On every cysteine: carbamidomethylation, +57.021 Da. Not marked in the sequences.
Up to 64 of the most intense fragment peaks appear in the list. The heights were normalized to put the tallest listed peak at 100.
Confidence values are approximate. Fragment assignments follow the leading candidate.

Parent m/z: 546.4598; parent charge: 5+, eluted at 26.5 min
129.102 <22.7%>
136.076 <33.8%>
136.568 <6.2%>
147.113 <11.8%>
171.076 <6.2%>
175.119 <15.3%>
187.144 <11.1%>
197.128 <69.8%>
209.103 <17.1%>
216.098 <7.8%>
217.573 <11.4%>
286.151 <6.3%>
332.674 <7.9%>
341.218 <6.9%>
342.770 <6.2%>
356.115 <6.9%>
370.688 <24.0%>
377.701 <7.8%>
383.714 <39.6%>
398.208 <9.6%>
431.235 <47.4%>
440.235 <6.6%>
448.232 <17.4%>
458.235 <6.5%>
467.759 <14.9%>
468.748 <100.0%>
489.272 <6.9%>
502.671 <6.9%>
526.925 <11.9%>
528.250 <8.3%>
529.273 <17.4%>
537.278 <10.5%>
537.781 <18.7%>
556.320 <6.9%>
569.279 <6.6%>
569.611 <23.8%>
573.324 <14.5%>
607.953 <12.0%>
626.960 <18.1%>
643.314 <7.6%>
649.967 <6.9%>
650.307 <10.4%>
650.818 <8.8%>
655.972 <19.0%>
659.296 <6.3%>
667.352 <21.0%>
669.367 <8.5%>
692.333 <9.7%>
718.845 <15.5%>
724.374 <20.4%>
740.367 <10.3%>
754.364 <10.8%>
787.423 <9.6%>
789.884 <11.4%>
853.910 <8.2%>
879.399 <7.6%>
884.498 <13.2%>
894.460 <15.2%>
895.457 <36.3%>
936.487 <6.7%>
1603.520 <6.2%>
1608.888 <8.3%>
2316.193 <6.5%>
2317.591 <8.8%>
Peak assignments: 136.076 -> imm(Y); 175.119 -> y1+; 216.098 -> int ASG; 286.151 -> y2-NH3+; 377.701 -> y6++; 440.235 -> y3+; 458.235 -> b3+; 526.925 -> y14+++; 529.273 -> b4+; 569.279 -> y4+; 569.611 -> y16+++; 607.953 -> y17+++; 626.960 -> y18+++; 655.972 -> y19+++; 692.333 -> b5+; 718.845 -> y12++; 754.364 -> y13++; 789.884 -> y14++; 853.910 -> y16++
Peptide call: SK[+114.0429]QAYASGDGAAAHSLSEEGKEHQR
Confidence in the match: very strong, 99%
PTMs: a diglycine remnant of ubiquitin on K2
Formula: C111H174N38O43
Matched intensity: 25%
Bonds covered: 14 of 24
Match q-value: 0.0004
Species: Phaffia rhodozyma
Residues the ladder does not order: S1-Q3, G10-A11, H14-E19, G20-K21, H23-Q24

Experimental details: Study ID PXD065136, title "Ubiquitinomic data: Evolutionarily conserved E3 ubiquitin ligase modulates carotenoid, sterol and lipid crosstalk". The sample was prepared from Phaffia rhodozyma. Recorded for this sample: strain: CBS 6938; genotype: wild type; material: cells; time: 12 h culture; extract: K-ε-GG ubiquitin remnant peptide enrichment. For digestion, trypsin was used. Peptides were fragmented with HCD and the spectra were recorded on Q Exactive HF-X.